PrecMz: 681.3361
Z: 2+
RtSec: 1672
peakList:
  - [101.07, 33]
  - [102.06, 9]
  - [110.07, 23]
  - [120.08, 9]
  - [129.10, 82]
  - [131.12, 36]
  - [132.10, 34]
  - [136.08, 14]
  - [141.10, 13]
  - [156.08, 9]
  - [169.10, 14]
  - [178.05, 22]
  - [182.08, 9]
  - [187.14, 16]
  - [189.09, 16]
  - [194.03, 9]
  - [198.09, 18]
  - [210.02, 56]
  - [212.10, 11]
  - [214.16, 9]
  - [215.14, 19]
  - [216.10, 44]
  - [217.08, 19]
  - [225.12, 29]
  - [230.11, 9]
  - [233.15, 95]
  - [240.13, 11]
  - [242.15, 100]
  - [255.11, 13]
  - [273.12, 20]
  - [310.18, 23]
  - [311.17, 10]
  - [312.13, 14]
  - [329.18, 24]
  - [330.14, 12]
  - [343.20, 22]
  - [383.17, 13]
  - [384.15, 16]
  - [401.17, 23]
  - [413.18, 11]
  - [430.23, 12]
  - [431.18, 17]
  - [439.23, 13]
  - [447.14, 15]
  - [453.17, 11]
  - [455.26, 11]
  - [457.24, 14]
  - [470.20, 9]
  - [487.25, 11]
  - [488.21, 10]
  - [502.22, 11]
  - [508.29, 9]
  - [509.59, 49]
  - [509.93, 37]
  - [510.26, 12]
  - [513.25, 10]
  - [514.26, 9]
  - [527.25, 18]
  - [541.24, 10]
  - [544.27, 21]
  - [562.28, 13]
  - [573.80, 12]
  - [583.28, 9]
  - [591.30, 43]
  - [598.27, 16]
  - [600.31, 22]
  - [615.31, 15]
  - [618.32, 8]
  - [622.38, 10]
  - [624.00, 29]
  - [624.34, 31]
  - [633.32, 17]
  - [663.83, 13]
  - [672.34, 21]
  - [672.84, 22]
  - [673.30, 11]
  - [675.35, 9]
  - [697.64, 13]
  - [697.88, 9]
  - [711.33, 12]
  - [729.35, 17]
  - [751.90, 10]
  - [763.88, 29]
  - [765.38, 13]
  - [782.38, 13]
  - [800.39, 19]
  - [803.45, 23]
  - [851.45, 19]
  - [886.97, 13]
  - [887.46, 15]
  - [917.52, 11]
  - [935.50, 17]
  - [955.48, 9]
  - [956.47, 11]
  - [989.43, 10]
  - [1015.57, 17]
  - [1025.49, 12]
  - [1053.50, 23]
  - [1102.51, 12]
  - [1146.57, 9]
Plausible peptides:
1. LQSQGSQAGGSQTL, high
Formula: C54H92N18O23; Intensity explained: 34%; Bonds covered: 8 of 13; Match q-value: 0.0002; From protein: Septin-6 (SEPTIN6, Q14141); Taxon: Homo sapiens; Measured neutral mass: 1360.658 Da; Order taken from the database: L1-Q2, S6-Q7, G9-Q12
Ions assigned: {"b2+": 242.15, "y2+": 233.15, "y1+": 132.10, "Imm-Q": 101.07, "b2-NH3+": 225.12, "b3+": 329.18, "int. QSQG": 401.17, "y3-H2O+": 343.20, "y6-H2O+": 544.27, "int. SQG": 273.12, "y2-H2O+": 215.14, "b8+": 800.39, "y7+": 633.32, "b7+": 729.35, "y7-H2O+": 615.31, "b4+": 457.24, "b4-H2O+": 439.23, "y6+": 562.28, "b8-H2O+": 782.38, "int. SQG-H2O": 255.11, "y4-H2O+": 430.23, "y12-H2O+": 1102.51, "int. GGSQ": 330.14, "b7-H2O+": 711.33, "y5-H2O+": 487.25, "b3-H2O+": 311.17, "b6-H2O+": 583.28, "a2+": 214.16, "b5+": 514.26}

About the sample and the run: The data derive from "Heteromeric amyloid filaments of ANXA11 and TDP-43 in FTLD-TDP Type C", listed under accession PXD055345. The biological source of the sample is Homo sapiens. Experimental condition: material: prefrontal cortex, sarkosyl-insoluble filament extract; clinical group: FTLD-TDP type C; extract: sarkosyl-insoluble, chymotrypsin digest; fraction: 1. Digestion of the proteins employed chymotrypsin. Instrument used: Q Exactive Plus. Fragmentation used: HCD.